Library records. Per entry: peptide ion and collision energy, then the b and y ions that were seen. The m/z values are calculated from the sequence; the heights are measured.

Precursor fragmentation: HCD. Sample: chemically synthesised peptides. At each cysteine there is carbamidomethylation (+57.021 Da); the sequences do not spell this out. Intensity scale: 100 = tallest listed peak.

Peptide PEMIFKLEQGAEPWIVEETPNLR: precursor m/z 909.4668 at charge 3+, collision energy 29
227.103 ... 22.0 (b2), 358.143 ... 19.0 (b3), 471.227 ... 9.0 (b4), 499.299 ... 24.0 (y4), 600.346 ... 26.0 (y5), 618.296 ... 11.0 (b5), 622.821 ... 5.0 (b11^2+), 677.362 ... 30.0 (y11^2+), 687.342 ... 8.0 (b12^2+), 729.389 ... 36.0 (y6),
735.869 ... 19.0 (b13^2+), 805.912 ... 5.0 (y14^2+), 828.908 ... 15.0 (b14^2+), 858.432 ... 61.0 (y7), 885.450 ... 8.0 (b15^2+), 957.500 ... 100.0 (y8), 988.517 ... 9.0 (b8), 1070.584 ... 43.0 (y9), 1116.576 ... 7.0 (b9), 1128.587 ... 6.0 (y19^2+),
1173.597 ... 9.0 (b10), 1244.634 ... 10.0 (b11), 1256.663 ... 21.0 (y10), 1353.716 ... 35.0 (y11), 1373.677 ... 40.0 (b12), 1656.809 ... 4.0 (b14)

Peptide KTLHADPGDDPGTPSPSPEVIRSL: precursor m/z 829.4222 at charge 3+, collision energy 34
110.071 ... 15.0 (H immonium), 375.235 ... 15.0 (y3), 407.245 ... 83.0 (y7^2+), 450.761 ... 11.0 (y8^2+), 480.293 ... 19.0 (b4), 488.319 ... 15.0 (y4), 499.287 ... 42.0 (y9^2+), 525.746 ... 11.0 (b10^2+), 542.803 ... 9.0 (y10^2+), 551.330 ... 15.0 (b5),
574.273 ... 7.0 (b11^2+), 587.388 ... 29.0 (y5), 591.330 ... 20.0 (y11^2+), 602.783 ... 14.0 (b12^2+), 653.307 ... 14.0 (b13^2+), 666.357 ... 95.0 (b6), 716.430 ... 13.0 (y6), 718.891 ... 7.0 (y14^2+), 813.483 ... 92.0 (y7), 900.515 ... 29.0 (y8),
935.458 ... 14.0 (b9), 997.568 ... 97.0 (y9), 1050.485 ... 45.0 (b10), 1084.600 ... 32.0 (y10), 1181.652 ... 100.0 (y11), 1305.607 ... 10.0 (b13)

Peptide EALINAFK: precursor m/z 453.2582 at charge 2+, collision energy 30
147.113 ... 26.0 (y1), 201.087 ... 66.0 (b2), 294.181 ... 16.0 (y2), 314.171 ... 44.0 (b3), 365.218 ... 31.0 (y3), 427.255 ... 7.0 (b4), 479.261 ... 100.0 (y4), 592.345 ... 28.0 (y5), 705.429 ... 9.0 (y6)

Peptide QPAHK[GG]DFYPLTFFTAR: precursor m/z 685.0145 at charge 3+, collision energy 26
175.119 ... 4.0 (y1), 246.156 ... 2.0 (y2), 347.204 ... 8.0 (y3), 371.698 ... 2.0 (y6^2+), 434.215 ... 1.0 (b4), 469.728 ... 2.0 (b7^2+), 476.766 ... 77.0 (y8^2+), 494.272 ... 23.0 (y4), 551.259 ... 6.0 (b8^2+), 558.298 ... 11.0 (y9^2+),
599.786 ... 2.0 (b9^2+), 641.341 ... 40.0 (y5), 689.346 ... 4.0 (y11^2+), 706.852 ... 2.0 (b11^2+), 742.388 ... 74.0 (y6), 810.414 ... 2.0 (y12^2+), 855.472 ... 23.0 (y7), 878.944 ... 2.0 (y13^2+), 914.462 ... 2.0 (y14^2+), 938.448 ... 2.0 (b7),
952.525 ... 100.0 (y8), 1101.511 ... 8.0 (b8), 1115.588 ... 4.0 (y9)

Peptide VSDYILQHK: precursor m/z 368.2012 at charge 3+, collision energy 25
147.113 ... 10.0 (y1), 187.108 ... 10.0 (b2), 263.161 ... 4.0 (y4^2+), 284.172 ... 41.0 (y2), 302.135 ... 10.0 (b3), 319.703 ... 7.0 (y5^2+), 401.235 ... 61.0 (y6^2+), 412.230 ... 19.0 (y3), 458.748 ... 28.0 (y7^2+), 465.198 ... 5.0 (b4),
502.264 ... 100.0 (y8^2+), 525.314 ... 84.0 (y4), 578.282 ... 1.0 (b5), 638.398 ... 40.0 (y5), 801.462 ... 20.0 (y6), 916.489 ... 2.0 (y7)

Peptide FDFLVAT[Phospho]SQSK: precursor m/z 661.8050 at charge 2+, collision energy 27
147.113 ... 16.0 (y1), 263.103 ... 53.0 (b2), 410.171 ... 94.0 (b3), 449.235 ... 15.0 (y4), 523.255 ... 34.0 (b4), 530.757 ... 15.0 (y9^2+), 622.324 ... 17.0 (b5), 630.249 ... 12.0 (y5), 701.287 ... 58.0 (y6), 800.355 ... 100.0 (y7),
913.439 ... 47.0 (y8), 1060.507 ... 32.0 (y9), 1175.534 ... 14.0 (y10)

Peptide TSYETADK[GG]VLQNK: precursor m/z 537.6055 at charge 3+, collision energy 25
147.113 ... 5.0 (y1), 189.087 ... 38.0 (b2), 261.156 ... 19.0 (y2), 352.150 ... 3.0 (b3), 389.214 ... 16.0 (y3), 422.256 ... 9.0 (y6^2+), 479.769 ... 6.0 (y7^2+), 481.193 ... 6.0 (b4), 502.298 ... 34.0 (y4), 515.288 ... 5.0 (y8^2+),
555.259 ... 2.0 (b9^2+), 565.812 ... 23.0 (y9^2+), 582.241 ... 2.0 (b5), 601.367 ... 22.0 (y5), 630.333 ... 20.0 (y10^2+), 711.865 ... 100.0 (y11^2+), 755.381 ... 31.0 (y12^2+), 768.305 ... 3.0 (b7), 843.505 ... 4.0 (y6), 958.532 ... 7.0 (y7),
1010.443 ... 3.0 (b8), 1029.569 ... 6.0 (y8), 1130.616 ... 9.0 (y9)

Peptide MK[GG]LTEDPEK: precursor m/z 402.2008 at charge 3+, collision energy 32
147.113 ... 26.0 (y1), 187.108 ... 10.0 (y3^2+), 244.138 ... 2.0 (b3^2+), 276.155 ... 13.0 (y2), 373.208 ... 100.0 (y3), 487.270 ... 8.0 (b3), 488.235 ... 17.0 (y4), 588.317 ... 4.0 (b4), 617.278 ... 15.0 (y5), 718.325 ... 22.0 (y6),
831.409 ... 10.0 (y7), 832.387 ... 3.0 (b6)

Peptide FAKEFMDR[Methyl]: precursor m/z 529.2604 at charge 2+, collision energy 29
189.135 ... 21.0 (y1), 219.113 ... 12.0 (b2), 304.162 ... 5.0 (y2), 347.208 ... 6.0 (b3), 420.208 ... 91.0 (y6^2+), 435.202 ... 13.0 (y3), 455.726 ... 40.0 (y7^2+), 476.250 ... 19.0 (b4), 582.270 ... 61.0 (y4), 623.319 ... 3.0 (b5),
711.313 ... 100.0 (y5), 839.408 ... 44.0 (y6), 869.386 ... 4.0 (b7), 910.445 ... 13.0 (y7)

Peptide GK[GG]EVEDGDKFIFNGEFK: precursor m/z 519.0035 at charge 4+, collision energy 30
147.113 ... 33.0 (y1), 215.108 ... 4.0 (b3^2+), 294.181 ... 61.0 (y2), 297.648 ... 5.0 (y5^2+), 300.167 ... 24.0 (b2), 371.182 ... 7.0 (y6^2+), 423.224 ... 7.0 (y3), 429.209 ... 100.0 (b3), 480.245 ... 55.0 (y4), 528.278 ... 32.0 (b4),
565.306 ... 18.0 (y9^2+), 594.288 ... 78.0 (y5), 610.283 ... 24.0 (b10^2+), 651.330 ... 51.0 (y11^2+), 657.320 ... 10.0 (b5), 666.825 ... 22.0 (b11^2+), 708.843 ... 81.0 (y12^2+), 740.359 ... 7.0 (b12^2+), 741.357 ... 53.0 (y6), 773.365 ... 65.0 (y13^2+),
854.441 ... 26.0 (y7), 944.396 ... 6.0 (b8), 1001.509 ... 27.0 (y8)

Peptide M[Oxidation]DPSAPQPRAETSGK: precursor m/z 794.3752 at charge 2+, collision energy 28
147.113 ... 1.0 (y1), 204.134 ... 2.0 (y2), 263.070 ... 5.0 (b2), 291.166 ... 2.0 (y3), 360.122 ... 2.0 (b3), 392.214 ... 2.0 (y4), 447.154 ... 2.0 (b4), 518.192 ... 5.0 (b5), 535.783 ... 4.0 (y10^2+), 571.302 ... 2.0 (y11^2+),
614.818 ... 2.0 (y12^2+), 663.344 ... 100.0 (y13^2+), 720.857 ... 1.0 (y14^2+), 743.303 ... 2.0 (b7), 845.448 ... 5.0 (y8), 1070.559 ... 18.0 (y10), 1141.596 ... 3.0 (y11), 1196.536 ... 2.0 (b11), 1325.681 ... 5.0 (y13)